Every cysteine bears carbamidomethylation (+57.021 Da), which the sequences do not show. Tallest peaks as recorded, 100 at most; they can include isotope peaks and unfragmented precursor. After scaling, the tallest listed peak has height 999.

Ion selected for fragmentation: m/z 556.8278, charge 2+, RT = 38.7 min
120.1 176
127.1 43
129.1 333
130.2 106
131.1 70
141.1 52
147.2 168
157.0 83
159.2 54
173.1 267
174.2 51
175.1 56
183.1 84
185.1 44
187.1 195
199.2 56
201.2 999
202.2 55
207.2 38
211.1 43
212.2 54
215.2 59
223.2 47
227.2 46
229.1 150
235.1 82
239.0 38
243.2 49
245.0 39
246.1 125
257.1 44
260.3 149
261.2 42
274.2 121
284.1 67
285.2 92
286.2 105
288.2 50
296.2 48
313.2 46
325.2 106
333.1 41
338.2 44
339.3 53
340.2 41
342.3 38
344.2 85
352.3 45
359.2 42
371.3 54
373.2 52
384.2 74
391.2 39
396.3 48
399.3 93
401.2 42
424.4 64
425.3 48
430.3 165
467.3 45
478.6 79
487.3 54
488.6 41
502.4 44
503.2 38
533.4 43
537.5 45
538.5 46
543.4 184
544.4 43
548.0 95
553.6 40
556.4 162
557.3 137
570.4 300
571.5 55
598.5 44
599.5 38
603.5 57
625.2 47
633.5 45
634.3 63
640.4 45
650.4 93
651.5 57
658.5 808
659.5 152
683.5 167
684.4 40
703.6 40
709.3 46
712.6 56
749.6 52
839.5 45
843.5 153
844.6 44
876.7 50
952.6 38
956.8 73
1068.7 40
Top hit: GVLCIPNLVK (99%)
Mods: only the fixed ones
Elemental formula: C50H89N13O13S
Theoretical neutral mass: 1111.6424 Da
Mass error: -1.2 ppm
Intensity explained: 22%
Protein: Phosphopentomutase (deoB, P57607)
Neutral mass: 1111.641 Da
Fragment matches: a2 at 129.1 | y5 at 570.4 | b5 at 543.4 | y1 at 147.2 | y6 at 683.5 | b4 at 430.3 | y7 at 843.5 | y2-NH3 at 229.1 | p-H2O++ at 548.0 | b2 at 157.0 | y5 iso1 at 571.5 | b6 at 640.4 | a8 at 839.5 | y7 iso1 at 844.6 | b5 iso1 at 544.4 | y6 iso1 at 684.4

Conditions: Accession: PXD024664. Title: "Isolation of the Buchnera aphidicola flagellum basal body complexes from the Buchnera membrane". Sample source (organism): Buchnera aphidicola str. APS (Acyrthosiphon pisum). The sample: strain: APS (symbiont of Acyrthosiphon pisum); material: Buchnera cells isolated from pea aphids; host: Acyrthosiphon pisum line LSR1, 4th instar. The proteins had been digested by trypsin. Spectra from Orbitrap Fusion. Fragments were measured at unit resolution, so match them within 0.5 m/z.